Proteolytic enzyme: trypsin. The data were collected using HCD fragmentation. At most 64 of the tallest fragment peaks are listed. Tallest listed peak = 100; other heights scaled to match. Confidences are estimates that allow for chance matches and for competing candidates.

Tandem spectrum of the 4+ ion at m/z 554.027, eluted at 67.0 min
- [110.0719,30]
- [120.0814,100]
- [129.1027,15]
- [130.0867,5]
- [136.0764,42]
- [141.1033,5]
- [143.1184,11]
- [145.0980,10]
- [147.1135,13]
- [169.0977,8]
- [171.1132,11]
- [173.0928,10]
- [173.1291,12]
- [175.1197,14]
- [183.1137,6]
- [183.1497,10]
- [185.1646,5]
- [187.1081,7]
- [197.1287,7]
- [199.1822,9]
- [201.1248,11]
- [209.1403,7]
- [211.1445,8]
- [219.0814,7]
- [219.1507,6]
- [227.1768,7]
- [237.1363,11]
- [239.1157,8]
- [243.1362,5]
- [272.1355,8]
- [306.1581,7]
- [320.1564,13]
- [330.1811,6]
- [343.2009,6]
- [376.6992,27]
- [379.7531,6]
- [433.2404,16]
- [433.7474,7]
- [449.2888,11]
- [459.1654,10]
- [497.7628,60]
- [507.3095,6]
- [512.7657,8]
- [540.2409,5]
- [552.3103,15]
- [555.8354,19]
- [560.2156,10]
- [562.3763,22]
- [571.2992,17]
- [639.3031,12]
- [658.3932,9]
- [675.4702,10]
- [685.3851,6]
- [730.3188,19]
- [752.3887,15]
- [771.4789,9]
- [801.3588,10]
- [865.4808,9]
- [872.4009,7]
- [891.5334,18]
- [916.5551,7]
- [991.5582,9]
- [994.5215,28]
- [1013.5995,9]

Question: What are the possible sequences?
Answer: RDHMVLLEFVTAAGITHGMD
Certainty: 99%

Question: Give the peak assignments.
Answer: 110.07 is imm(H), 120.08 is imm(F), 143.12 is internal-GI-CO, 145.10 is internal-TA-CO, 171.11 is internal-GI, 173.09 is internal-TA, 173.13 is internal-VT-CO, 183.11 is internal-VT-H2O, 199.18 is internal-LL-CO, 201.12 is internal-VT, 227.18 is internal-LL, 239.12 is internal-TH, 243.14 is internal-LE, 272.14 is b2, 320.16 is b5 2+, 343.20 is internal-VTAA, 376.70 is b6 2+, 433.24 is b7 2+, 459.17 is y4, 497.76 is b8 2+, 540.24 is b4, 560.22 is y5, 571.30 is b9 2+, 639.30 is b5, 730.32 is y7, 752.39 is b6, 801.36 is y8, 865.48 is b7, 872.40 is y9, 994.52 is b8

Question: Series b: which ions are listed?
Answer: b2, b4, b5, b6, b7, b8 and b9.

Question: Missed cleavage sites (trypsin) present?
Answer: 1, on the C-terminal side of R1.